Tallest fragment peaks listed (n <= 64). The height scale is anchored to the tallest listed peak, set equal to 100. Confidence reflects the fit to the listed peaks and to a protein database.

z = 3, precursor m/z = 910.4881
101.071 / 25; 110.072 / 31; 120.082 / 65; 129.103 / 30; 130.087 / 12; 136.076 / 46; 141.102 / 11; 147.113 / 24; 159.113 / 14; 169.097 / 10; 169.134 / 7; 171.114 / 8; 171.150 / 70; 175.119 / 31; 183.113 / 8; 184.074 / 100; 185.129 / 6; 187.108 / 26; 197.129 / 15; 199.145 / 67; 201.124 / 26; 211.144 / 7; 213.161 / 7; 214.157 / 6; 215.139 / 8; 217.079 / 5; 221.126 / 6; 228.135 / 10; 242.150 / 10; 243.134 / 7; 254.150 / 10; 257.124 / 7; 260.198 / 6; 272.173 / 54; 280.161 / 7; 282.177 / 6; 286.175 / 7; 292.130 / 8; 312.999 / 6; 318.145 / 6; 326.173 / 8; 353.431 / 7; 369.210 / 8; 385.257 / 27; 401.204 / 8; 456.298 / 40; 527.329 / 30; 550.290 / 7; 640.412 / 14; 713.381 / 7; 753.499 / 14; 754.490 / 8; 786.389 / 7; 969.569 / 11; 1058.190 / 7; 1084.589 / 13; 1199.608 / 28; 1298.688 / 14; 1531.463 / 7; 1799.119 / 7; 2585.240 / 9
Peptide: SVVTEAAQIYQQIVDDSELLAAIPR, probability 0.99
PTMs: none
Bond coverage: 14 of 24
Protein: N-acetyltransferase B complex non catalytic subunit (NCU02218, Q7S4H5)
Residues: 477-501
Organism: Neurospora crassa
Fragment matches: 272.173 -> y2 | 136.076 -> Imm-Y | 456.298 -> y4 | 175.119 -> y1 | 527.329 -> y5 | 1199.608 -> y11 | 385.257 -> y3 | 187.108 -> b2 | 101.071 -> Imm-Q | 159.113 -> a2 | 640.412 -> y6 | 753.499 -> y7 | 1298.688 -> y12 | 1084.589 -> y10 | 969.569 -> y9 | 169.097 -> b2-18 | 401.204 -> int(VTEA) | 369.210 -> b4-18 | 786.389 -> b8 | 286.175 -> b3

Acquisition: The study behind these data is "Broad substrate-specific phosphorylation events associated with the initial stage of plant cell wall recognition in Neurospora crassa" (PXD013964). The analysed material came from Neurospora crassa. Sample details: strain: FGSC 2489; genotype: wild type; medium: Vogel's salts, pre-grown on 2% sucrose; treatment: D-galacturonic acid + L-rhamnose; dose: 1 mM each; time: 2 minute. Digestion protease: trypsin. Instrument for these spectra: Q Exactive.